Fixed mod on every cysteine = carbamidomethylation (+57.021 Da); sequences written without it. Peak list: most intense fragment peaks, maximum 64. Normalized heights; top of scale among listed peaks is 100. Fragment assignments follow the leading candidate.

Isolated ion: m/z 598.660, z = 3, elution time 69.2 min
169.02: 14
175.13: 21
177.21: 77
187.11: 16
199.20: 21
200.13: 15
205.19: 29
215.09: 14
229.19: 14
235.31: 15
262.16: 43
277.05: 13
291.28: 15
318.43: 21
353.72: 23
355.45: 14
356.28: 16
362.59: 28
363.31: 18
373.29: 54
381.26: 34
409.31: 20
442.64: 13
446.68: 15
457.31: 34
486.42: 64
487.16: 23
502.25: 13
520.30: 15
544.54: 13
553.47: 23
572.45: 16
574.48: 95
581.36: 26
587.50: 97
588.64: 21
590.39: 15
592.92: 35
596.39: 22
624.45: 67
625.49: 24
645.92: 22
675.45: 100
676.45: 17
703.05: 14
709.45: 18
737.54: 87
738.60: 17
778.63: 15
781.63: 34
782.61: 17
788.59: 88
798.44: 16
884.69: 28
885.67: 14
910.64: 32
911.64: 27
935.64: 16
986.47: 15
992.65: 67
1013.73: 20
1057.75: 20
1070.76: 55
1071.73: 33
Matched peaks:
  175.13 y1 +R
  373.29 y3 +PT
  486.42 y4 +L
  587.50 y5 +T
  781.63 y7 +GH
  910.64 y8 +E
  1057.75 y9 +F
  553.47 b5
  624.45 b6 +A
  737.54 b7 +L
  884.69 b8 +F
  1013.73 b9 +E
  1070.76 b10 +G
  592.92 precursor-H2O(3+)
  588.64 y5+i
  625.49 b6+i
  738.60 b7+i
  782.61 y7+i
  885.67 b8+i
  1071.73 b10+i
Proposed sequence: RPEVAALFEGHTLPTR
Chance of being right: 0.99
Chemical formula: C80H128N24O23 | Calculated monoisotopic mass: 1792.9584 Da | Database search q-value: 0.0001 | From protein: Ribonucleoside-diphosphate reductase (DR_B0108, Q9RZL7) | Protein positions: 542-557 | Measured neutral mass: 1792.958 Da | Residues whose order the peaks leave open: R1-A5, P14-T15

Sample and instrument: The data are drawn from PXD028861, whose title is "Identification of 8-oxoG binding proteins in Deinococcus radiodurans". The sample analysed here came from Deinococcus radiodurans R1 = ATCC 13939 = DSM 20539. Sample conditions: strain: R1 (ATCC 13939); material: whole-cell lysate; genotype: wild type; treatment: 8-oxoG-modified RNA bait; medium: TGY; time: harvested at OD600 0.8; extract: RNA affinity pull-down eluate. For digestion, trypsin was used. Fragmented using HCD. Low-resolution MS/MS; allow 0.5 m/z on fragment masses.